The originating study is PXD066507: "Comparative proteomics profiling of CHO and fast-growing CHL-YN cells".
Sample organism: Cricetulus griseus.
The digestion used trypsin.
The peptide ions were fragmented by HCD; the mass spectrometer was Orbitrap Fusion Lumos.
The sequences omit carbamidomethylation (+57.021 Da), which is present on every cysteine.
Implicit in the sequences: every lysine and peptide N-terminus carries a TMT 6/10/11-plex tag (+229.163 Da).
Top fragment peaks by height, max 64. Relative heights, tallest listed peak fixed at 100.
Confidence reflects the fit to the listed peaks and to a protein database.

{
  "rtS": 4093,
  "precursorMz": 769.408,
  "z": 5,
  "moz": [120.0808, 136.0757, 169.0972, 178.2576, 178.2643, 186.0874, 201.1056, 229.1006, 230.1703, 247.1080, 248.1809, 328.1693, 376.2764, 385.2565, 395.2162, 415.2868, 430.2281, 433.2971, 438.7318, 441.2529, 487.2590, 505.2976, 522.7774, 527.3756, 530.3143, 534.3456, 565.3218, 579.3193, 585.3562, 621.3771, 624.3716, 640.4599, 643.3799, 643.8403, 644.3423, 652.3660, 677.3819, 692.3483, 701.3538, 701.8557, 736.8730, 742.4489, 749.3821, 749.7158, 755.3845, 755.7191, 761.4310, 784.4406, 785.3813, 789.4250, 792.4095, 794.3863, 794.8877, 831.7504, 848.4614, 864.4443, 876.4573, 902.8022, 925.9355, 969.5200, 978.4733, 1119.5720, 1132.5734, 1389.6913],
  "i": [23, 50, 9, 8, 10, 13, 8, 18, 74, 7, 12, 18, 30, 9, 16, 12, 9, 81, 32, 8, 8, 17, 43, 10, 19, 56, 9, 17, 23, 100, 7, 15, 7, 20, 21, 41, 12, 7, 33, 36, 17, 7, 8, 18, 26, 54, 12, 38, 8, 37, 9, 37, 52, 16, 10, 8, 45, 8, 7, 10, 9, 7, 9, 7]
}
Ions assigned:
mz,ion
376.2764,y1+
433.2971,y2+
534.3456,y3+
621.3771,y4+
784.4406,y5+
969.5200,y7+
505.2976,b3+
652.3660,b4+
789.4250,b5+
395.2162,b5++
876.4573,b6+
438.7318,b6++
487.2590,b7++
522.7774,b8++
579.3193,b9++
643.8403,b10++
701.3538,b11++
736.8730,b12++
794.3863,b13++
1132.5734,b17++
755.3845,b17+++
864.4443,b20+++
415.2868,y2-H2O+
692.3483,b11-H2O++
785.3813,b13-H2O++
624.3716,a4+
761.4310,a5+
848.4614,a6+
169.0972,int. PA
186.0874,int. GQ
201.1056,int. PM-CO
229.1006,int. PM
328.1693,int. PMV
441.2529,int. PMVL
530.3143,int. DGK
643.3799,int. GKPM
677.3819,int. FDGK
120.0808,immonium F
136.0757,immonium Y
230.1703,tag ion
644.3423,b10++ M+1
701.8557,b11++ M+1
755.7191,b17+++ M+1
794.8877,b13++ M+1
Proposed peptide: FGAFHSPALEDADFDGKPMVLVAGQYSTGK
Confidence: confident, 99%
Runners-up: none found
Molecular formula: C167[13C]12H271N38[15N]3O50S; Calculated mass: 3841.9958 Da; Matched intensity: 85%; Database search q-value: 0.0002; Precursor neutral mass: 3842.004 Da; Residues whose order the peaks leave open: F1-A3, F14-K17, P18-V20, L21-A23, G24-Q25